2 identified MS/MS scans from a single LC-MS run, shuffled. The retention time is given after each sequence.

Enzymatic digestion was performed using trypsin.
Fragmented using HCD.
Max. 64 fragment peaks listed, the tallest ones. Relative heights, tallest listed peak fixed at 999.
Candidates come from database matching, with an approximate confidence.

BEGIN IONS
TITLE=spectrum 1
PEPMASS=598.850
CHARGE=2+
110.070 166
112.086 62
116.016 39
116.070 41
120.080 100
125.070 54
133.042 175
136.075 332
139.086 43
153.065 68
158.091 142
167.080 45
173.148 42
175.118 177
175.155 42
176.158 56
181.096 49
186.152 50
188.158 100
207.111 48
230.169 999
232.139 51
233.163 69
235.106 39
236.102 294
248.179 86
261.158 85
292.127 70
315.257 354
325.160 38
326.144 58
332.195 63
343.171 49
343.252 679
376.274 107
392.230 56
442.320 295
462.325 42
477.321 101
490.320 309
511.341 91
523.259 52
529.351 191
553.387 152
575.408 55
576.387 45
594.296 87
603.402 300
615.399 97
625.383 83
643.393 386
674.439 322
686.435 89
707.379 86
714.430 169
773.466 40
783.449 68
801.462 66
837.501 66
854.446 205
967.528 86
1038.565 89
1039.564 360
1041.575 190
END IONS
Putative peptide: [TMT6plex]-LFIAYQGR - confident, 99%
Peak annotations: y1 at 175.118; y2 at 232.139; y4 at 523.259; y5 at 594.296; y6 at 707.379; y7 at 854.446; b1 at 343.252; b2 at 490.320; b3 at 603.402; b4 at 674.439; b5 at 837.501; y1-NH3 at 158.091; y3-NH3 at 343.171; a1 at 315.257; a2 at 462.325; a3 at 575.408; internal FIA at 332.195; immonium R-NH3 at 112.086; immonium F at 120.080; immonium Y at 136.075; tag ion at 230.169
Retention time: 19.2 min

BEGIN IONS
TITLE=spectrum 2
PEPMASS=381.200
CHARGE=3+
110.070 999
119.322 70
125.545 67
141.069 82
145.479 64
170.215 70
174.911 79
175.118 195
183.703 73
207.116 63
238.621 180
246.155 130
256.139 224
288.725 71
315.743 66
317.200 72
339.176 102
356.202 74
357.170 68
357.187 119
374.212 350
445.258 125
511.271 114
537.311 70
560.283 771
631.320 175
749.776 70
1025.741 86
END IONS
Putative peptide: [TMT6plex]-SAGDAHQAR - confident, 99%
Peak annotations: y1 at 175.118; y2 at 246.155; y3 at 374.212; y4 at 511.271; y4++ at 256.139; b1 at 317.200; b3 at 445.258; b4 at 560.283; b5 at 631.320; y3-H2O at 356.202; y3-NH3 at 357.187; immonium H at 110.070
Retention time: 6.3 min